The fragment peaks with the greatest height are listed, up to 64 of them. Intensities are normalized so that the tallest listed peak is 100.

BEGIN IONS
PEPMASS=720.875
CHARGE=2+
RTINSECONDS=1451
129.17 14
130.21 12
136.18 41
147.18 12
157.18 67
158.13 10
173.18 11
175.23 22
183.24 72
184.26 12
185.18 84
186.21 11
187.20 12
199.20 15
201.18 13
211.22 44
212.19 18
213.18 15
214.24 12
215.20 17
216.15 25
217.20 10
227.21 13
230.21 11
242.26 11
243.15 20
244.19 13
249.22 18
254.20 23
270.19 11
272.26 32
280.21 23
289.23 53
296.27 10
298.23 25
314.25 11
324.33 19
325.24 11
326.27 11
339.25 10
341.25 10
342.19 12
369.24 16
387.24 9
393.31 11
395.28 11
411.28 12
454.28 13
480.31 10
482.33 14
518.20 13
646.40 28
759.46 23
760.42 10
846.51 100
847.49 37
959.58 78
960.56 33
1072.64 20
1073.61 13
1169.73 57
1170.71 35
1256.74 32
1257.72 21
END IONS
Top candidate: SPSPIISLQNDNR
Probability: 0.99
Mods: none; Formula: C60H101N19O22; Matched intensity: 57%; Stretches of unproven order: S1-P2, N10-D11
Fragment ions: a2 = 157.18, y1 = 175.23, b2 = 185.18, b3-H2O = 254.20, b3 = 272.26, y2 = 289.23, a4 = 341.25, b4 = 369.24, y3-NH3 = 387.24, a5 = 454.28, y8²⁺ = 480.31, b5 = 482.33, y4 = 518.20, y5 = 646.40, y6 = 759.46, y6 13C = 760.42, y7 = 846.51, y7 13C = 847.49, y8 = 959.58, y8 13C = 960.56, y9 = 1072.64, y9 13C = 1073.61, y10 = 1169.73, y10 13C = 1170.71, y11 = 1256.74, y11 13C = 1257.72

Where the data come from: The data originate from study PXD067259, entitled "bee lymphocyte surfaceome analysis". The biological material was derived from Apis mellifera. The sample: material: hemocytes; extract: cell-surface tryptic shaving peptides. Enzyme: trypsin. Run on Orbitrap Exploris 240, fragmented with HCD. Expect fragment mass errors of up to 0.5 m/z.